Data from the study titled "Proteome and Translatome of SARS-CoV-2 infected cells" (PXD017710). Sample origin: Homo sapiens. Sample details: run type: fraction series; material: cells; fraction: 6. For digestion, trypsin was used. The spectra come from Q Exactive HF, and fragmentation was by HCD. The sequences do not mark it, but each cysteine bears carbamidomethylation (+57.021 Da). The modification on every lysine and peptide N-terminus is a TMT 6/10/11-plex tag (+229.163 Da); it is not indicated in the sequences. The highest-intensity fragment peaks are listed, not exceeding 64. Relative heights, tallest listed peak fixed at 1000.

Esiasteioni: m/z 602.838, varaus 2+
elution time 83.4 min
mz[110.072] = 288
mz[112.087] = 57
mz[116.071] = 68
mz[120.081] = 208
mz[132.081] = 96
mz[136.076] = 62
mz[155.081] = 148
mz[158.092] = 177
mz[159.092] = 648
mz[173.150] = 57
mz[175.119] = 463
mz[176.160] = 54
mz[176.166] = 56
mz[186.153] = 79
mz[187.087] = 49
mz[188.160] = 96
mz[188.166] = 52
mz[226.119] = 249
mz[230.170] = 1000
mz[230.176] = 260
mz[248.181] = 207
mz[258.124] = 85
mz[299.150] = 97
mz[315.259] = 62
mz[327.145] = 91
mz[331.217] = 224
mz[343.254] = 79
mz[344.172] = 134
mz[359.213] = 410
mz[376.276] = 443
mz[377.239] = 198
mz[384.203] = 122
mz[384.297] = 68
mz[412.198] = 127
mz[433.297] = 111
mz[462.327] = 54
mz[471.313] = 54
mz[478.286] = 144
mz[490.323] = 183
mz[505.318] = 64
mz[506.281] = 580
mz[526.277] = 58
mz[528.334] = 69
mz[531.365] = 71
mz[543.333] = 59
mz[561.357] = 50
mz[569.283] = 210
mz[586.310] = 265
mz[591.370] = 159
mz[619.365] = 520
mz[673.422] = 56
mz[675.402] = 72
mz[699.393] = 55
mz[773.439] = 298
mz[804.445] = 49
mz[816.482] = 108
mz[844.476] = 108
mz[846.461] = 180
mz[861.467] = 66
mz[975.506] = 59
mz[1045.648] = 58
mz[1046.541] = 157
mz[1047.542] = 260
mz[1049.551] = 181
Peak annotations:
y(1) +R 175.119
y(5) 586.310
y(6) +L 699.393
y(7) +F 846.461
b(1) +E 359.213
b(2) +F 506.281
b(3) +L 619.365
b(5) +PG 773.439
b(6) +A 844.476
y(1)-NH3 158.092
y(2)-NH3 344.172
y(5)-NH3 569.283
a(1) 331.217
a(2) 478.286
a(3) 591.370
a(6) 816.482
int(PG) 155.081
int(PGA) 226.119
int(AW) 258.124
int(PGAW) 412.198
imm(R-NH3) 112.087
imm(F) 120.081
imm(W) 159.092
whole tag 230.170
Top candidate: EFLPGAWR
P(correct): 0.99
Calculated mass: 1203.6603 Da
Intensity explained: 60%
Bond coverage: 6 of 7
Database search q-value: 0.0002
From protein: Choline kinase alpha (CHKA, P35790)
Residues: 97-104
Species: Homo sapiens
Measured neutral mass: 1203.661 Da
Residues whose order the peaks leave open: P4-G5